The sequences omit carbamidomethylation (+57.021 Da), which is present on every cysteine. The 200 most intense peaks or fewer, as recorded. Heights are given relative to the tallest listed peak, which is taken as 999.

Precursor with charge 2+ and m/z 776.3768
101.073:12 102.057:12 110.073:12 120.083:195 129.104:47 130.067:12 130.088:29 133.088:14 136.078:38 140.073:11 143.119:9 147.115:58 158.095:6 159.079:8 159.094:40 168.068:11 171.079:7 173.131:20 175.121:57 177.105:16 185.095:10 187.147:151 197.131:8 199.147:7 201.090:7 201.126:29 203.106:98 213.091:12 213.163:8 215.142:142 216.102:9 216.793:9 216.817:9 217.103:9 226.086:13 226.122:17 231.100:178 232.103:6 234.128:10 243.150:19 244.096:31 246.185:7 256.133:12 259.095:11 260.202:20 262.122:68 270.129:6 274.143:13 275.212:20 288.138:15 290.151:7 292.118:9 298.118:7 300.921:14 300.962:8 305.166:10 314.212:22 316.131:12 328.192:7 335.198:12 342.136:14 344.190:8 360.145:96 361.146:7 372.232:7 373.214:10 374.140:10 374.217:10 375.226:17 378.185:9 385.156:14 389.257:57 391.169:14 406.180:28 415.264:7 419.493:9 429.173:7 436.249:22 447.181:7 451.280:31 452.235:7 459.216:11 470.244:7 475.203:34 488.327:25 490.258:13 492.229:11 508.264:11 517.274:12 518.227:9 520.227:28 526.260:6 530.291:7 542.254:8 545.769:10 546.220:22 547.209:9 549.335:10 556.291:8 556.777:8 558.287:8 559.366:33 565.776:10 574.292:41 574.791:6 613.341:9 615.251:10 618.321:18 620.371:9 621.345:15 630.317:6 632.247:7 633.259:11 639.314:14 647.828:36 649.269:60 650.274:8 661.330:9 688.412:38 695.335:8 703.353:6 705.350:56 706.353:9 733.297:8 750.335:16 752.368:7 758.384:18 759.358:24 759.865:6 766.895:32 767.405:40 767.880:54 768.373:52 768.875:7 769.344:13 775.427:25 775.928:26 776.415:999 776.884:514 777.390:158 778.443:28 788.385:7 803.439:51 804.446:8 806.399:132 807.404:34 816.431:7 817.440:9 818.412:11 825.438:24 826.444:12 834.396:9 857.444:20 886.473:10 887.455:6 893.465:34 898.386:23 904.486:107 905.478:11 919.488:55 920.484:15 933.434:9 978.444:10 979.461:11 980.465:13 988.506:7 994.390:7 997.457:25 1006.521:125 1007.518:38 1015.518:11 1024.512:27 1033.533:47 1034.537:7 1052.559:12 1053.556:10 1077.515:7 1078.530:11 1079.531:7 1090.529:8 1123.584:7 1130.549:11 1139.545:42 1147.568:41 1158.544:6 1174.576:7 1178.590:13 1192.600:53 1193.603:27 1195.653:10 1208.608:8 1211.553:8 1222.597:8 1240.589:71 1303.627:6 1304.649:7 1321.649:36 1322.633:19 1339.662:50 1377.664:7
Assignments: 147.115 y1 +K, 260.202 y2 +L, 375.226 y3 +D, 490.258 y4 +D, 618.321 y5 +Q, 705.350 y6 +S, 806.399 y7 +T, 919.488 y8 +I, 1006.521 y9 +S, 1192.600 y10 +W, 1321.649 y11 +E, 661.330 y11++, 231.100 b2 +TE, 360.145 b3 +E, 546.220 b4 +W, 633.259 b5 +S, 129.104 y1-H2O, 130.088 y1-NH3, 788.385 y7-H2O, 988.506 y9-H2O, 1174.576 y10-H2O, 1303.627 y11-H2O, 213.091 b2-H2O, 342.136 b3-H2O, 615.251 b5-H2O, 203.106 a2, 101.073 imm. Q, 102.057 imm. E, 159.094 imm. W, 232.103 b2 isotope, 361.146 b3 isotope, 706.353 y6 isotope, 807.404 y7 isotope, 920.484 y8 isotope, 1007.518 y9 isotope, 1193.603 y10 isotope
Rank 1: TEEWSITSQDDLK
Conf.: very strong
Mods: none
Formula: C66H102N16O27
Precursor mass error: +18.7 ppm
Intensity explained: 22%
Backbone bonds with an ion: 11 of 12
Order taken from the database: T1-E2

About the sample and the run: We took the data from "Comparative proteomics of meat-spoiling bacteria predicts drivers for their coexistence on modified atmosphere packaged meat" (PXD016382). Sample conditions: material: bacterial cells; medium: meat simulation medium; time: exponential growth phase. Digestion: trypsin. Which instrument and fragmentation? Q Exactive HF-X and HCD.